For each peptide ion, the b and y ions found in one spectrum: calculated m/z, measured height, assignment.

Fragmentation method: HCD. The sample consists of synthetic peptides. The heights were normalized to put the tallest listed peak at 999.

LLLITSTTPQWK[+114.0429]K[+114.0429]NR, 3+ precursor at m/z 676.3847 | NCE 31
175.119|90 y1
227.175|999 b2
340.259|320 b3
531.300|150 y3
592.818|919 y7^2
643.342|280 y8^2
693.865|140 y9^2
737.381|220 y10^2
773.438|180 y4
787.905|669 y11^2
844.447|310 y12^2
900.989|310 y13^2
959.517|220 y5
1087.576|70 y6
1184.628|679 y7
1285.676|70 y8

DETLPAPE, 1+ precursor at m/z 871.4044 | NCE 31
148.060|20 y1
245.077|80 b2
245.113|999 y2
316.150|40 y3
346.124|190 b3
413.203|300 y4
459.209|20 b4
526.287|20 y5
556.261|20 b5

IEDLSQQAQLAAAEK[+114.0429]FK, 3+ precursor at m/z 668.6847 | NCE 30
147.113|70 y1
243.134|370 b2
294.181|110 y2
358.161|420 b3
368.703|40 y5^2
404.222|30 y6^2
439.740|30 y7^2
471.245|140 b4
496.282|20 y8^2
536.319|250 y3
558.277|80 b5
560.311|10 y9^2
595.830|10 y10^2
659.859|30 y11^2
665.362|300 y4
686.336|100 b6
723.889|20 y12^2
736.399|559 y5
767.405|90 y13^2
807.436|889 y6
814.394|180 b7
823.947|20 y14^2
878.473|999 y7
881.460|70 y15^2
885.431|140 b8
945.981|20 y16^2
991.557|460 y8
1013.490|210 b9
1119.616|190 y9
1126.574|30 b10
1190.653|160 y10
1318.711|50 y11

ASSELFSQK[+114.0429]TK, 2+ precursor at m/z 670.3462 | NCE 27
147.113|50 y1
159.076|50 b2
246.108|20 b3
248.160|80 y2
375.151|160 b4
426.732|20 y6^2
483.274|50 y7^2
488.235|120 b5
490.298|130 y3
547.796|30 y8^2
591.312|140 y9^2
618.357|120 y4
634.828|70 y10^2
635.304|60 b6
705.389|669 y5
722.336|10 b7
850.394|20 b8
852.457|999 y6
965.541|410 y7
1092.532|20 b9
1094.584|110 y8
1181.616|100 y9
1193.580|20 b10

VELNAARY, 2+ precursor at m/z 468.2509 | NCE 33
182.081|100 y1
229.118|500 b2
338.182|50 y2
342.202|20 b3
409.219|130 y3
480.257|220 y4
594.299|549 y5
707.383|999 y6
754.421|10 b7
836.426|350 y7

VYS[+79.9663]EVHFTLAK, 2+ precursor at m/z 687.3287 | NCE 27
147.113|450 y1
218.150|430 y2
263.139|360 b2
331.234|170 y3
358.708|40 y6^2
430.137|120 b3
432.282|310 y4
556.263|529 y9^2
559.180|80 b4
579.350|460 y5
637.794|360 y10^2
658.248|40 b5
716.409|999 y6
795.307|140 b6
815.477|430 y7
942.376|80 b7
944.520|290 y8
1043.423|70 b8
1111.518|559 y9
1156.507|100 b9
1227.545|220 b10

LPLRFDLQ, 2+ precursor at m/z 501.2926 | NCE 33
147.076|589 y1
211.144|70 b2
260.160|60 y2
371.716|160 b6^2
428.258|20 b7^2
444.751|679 y7^2
480.329|50 b4
678.357|150 y5
742.425|999 b6
791.441|470 y6
855.509|280 b7
888.494|809 y7

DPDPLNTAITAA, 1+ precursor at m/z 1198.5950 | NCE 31
213.087|370 b2
262.140|50 y3
328.114|420 b3
425.167|360 b4
538.251|539 b5
652.294|490 b6
753.341|589 b7
824.378|999 b8
871.488|80 y9
937.463|410 b9
1038.510|120 b10
1109.547|60 b11

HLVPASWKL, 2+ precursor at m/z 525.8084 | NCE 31
132.102|70 y1
251.150|999 b2
260.197|370 y2
350.219|759 b3
446.276|60 y3
518.309|110 b5
533.308|70 y4
604.345|30 y5
605.341|280 b6
701.398|529 y6
791.420|310 b7
800.466|440 y7
913.551|90 y8

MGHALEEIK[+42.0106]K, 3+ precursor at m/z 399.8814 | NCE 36
147.113|200 y1
317.218|999 y2
326.128|480 b3
397.165|290 b4
430.302|160 y3
510.249|100 b5
559.345|80 y4
688.388|60 y5
801.472|30 y6
872.509|50 y7